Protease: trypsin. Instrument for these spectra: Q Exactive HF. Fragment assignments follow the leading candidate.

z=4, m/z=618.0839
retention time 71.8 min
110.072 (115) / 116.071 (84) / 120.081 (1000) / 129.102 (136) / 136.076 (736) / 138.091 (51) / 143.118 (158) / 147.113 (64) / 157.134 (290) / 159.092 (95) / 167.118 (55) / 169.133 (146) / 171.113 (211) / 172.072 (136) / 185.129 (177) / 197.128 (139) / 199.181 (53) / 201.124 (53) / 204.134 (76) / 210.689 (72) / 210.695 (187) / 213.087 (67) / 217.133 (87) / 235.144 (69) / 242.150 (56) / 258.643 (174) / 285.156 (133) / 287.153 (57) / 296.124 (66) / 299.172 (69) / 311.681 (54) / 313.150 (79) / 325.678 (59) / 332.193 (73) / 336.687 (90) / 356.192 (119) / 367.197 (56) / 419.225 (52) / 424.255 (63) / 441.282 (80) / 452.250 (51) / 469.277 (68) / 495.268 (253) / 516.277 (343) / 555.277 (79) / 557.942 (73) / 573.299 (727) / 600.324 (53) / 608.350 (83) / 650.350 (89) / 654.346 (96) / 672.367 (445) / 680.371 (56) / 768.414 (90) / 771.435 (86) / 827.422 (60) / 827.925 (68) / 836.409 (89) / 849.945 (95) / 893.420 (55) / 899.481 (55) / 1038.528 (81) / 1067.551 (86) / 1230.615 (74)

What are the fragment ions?
| m/z | ion |
|---|---|
| 110.072 | imm H |
| 120.081 | imm F |
| 129.102 | y1-H2O |
| 136.076 | imm Y |
| 138.091 | y3 2+ |
| 143.118 | int. GI-CO |
| 147.113 | y1 |
| 157.134 | a2 |
| 167.118 | b2-H2O |
| 171.113 | int. GI |
| 172.072 | int. NG |
| 185.129 | b2 |
| 201.124 | int. IS |
| 204.134 | y2 |
| 258.643 | y6 2+ |
| 285.156 | int. LNG |
| 287.153 | y7 2+ |
| 299.172 | b3 |
| 313.150 | int. PSGA |
| 332.193 | y4 |
| 336.687 | y8 2+ |
| 356.192 | b4 |
| 419.225 | y5 |
| 441.282 | a5 |
| 452.250 | b5-NH3 |
| 469.277 | b5 |
| 516.277 | y6 |
| 573.299 | y7 |
| 600.324 | y24 4+ |
| 672.367 | y8 |
| 768.414 | b15 2+ |
| 771.435 | y9 |
| 849.945 | b16 2+ |
| 899.481 | b17 2+ |

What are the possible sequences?
ALNGISVTIHPGEFVYVVGPSGAGK
Conf.: 99%